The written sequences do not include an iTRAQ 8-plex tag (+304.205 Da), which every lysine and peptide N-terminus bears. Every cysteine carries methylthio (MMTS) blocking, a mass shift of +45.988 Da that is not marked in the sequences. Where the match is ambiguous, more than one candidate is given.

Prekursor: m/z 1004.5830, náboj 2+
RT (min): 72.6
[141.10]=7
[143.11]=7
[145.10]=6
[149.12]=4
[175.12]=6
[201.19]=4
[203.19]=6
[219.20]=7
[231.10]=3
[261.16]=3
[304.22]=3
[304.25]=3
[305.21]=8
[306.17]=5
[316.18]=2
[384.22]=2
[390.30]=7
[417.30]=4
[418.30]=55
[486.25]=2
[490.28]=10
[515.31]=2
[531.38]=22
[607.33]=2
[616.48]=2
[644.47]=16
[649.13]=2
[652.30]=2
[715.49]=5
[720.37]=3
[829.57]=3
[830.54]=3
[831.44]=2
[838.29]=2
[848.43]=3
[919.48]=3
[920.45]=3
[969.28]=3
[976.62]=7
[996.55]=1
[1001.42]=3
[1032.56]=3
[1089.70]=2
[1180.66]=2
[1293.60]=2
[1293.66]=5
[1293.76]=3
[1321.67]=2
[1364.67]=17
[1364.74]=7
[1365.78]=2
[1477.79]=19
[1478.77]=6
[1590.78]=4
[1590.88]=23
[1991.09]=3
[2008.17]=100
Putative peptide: ILLANFLAQTEALMR (prob. 0.99)
Mods: only the fixed ones; Formula: C84[13C]7H154N23[15N]O24S; Monoisotopic mass: 2007.1494 Da; Bond coverage: 11 of 14; Source protein: Glucose-6-phosphate isomerase (GPI, P06744); Location: 424-438; Organism: Homo sapiens; Neutral mass: 2007.151 Da
Fragment ions:
175.12	y1
261.16	int FL
306.17	y2
390.30	a1
418.30	b1
490.28	y4
531.38	b2
616.48	a3
644.47	b3
715.49	b4
720.37	y6
848.43	y7
919.48	y8
976.62	b6
1032.56	y9
1089.70	b7
1293.66	y11
1477.79	y13
1590.88	y14
2008.17	precursor

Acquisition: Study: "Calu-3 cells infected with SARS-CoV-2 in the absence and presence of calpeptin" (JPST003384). The material is from Homo sapiens. Sample details: strain: Calu-3; material: cells. Cleaved with trypsin. Instrument: TripleTOF 5600.